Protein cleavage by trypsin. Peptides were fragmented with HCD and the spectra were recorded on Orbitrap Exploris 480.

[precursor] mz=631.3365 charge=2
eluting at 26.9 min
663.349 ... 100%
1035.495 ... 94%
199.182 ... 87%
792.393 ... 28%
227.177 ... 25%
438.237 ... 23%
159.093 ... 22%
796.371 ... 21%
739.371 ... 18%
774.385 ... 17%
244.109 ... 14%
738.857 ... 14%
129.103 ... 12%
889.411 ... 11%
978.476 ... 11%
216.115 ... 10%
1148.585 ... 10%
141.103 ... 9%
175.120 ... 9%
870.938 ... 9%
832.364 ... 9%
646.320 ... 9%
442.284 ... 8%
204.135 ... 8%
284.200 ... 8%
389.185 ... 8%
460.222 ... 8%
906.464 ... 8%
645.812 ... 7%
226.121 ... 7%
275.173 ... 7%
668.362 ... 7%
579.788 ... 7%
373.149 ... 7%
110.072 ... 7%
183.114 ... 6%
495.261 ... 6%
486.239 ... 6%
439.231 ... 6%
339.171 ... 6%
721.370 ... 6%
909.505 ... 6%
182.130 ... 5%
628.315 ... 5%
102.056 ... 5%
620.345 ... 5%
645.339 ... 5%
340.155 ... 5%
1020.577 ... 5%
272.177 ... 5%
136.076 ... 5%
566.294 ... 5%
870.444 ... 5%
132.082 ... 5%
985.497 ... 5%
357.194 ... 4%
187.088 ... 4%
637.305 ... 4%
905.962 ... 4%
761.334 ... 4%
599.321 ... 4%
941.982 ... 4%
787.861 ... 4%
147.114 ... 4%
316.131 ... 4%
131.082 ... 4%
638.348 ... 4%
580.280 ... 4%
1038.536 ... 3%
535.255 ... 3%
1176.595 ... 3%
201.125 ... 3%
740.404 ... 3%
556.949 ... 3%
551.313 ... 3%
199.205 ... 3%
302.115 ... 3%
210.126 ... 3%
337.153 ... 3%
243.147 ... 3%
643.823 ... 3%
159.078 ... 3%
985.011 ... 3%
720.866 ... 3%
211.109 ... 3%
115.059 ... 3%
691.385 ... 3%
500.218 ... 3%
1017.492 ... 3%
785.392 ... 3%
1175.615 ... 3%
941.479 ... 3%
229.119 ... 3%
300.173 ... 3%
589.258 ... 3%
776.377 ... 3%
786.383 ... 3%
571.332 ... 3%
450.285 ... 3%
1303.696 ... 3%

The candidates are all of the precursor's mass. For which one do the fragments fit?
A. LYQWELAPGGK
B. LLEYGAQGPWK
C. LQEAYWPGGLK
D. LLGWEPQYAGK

D
Totals of matched b and y ions: 4 for A, 5 for B, 2 for C and 13 for D.

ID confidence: very strong
Peak assignments: imm. E = 102.056 | y1-H2O = 129.103 | imm. Y = 136.076 | y1 = 147.114 | imm. W = 159.093 | a2 = 199.182 | y2 = 204.135 | internal GW-CO = 216.115 | internal PQ = 226.121 | b2 = 227.177 | internal GW = 244.109 | y3 = 275.173 | b3 = 284.200 | internal WE = 316.131 | internal LGW = 357.194 | internal GWE = 373.149 | internal PQY = 389.185 | y4 = 438.237 | internal PQYA = 460.222 | internal LGWE = 486.239 | y5 = 566.294 | b5 = 599.321 | y6-NH3 = 646.320 | y6 = 663.349 | y7-H2O = 774.385 | y7 = 792.393 | y8 = 978.476 | y9-H2O = 1017.492 | y9 = 1035.495 | y10 = 1148.585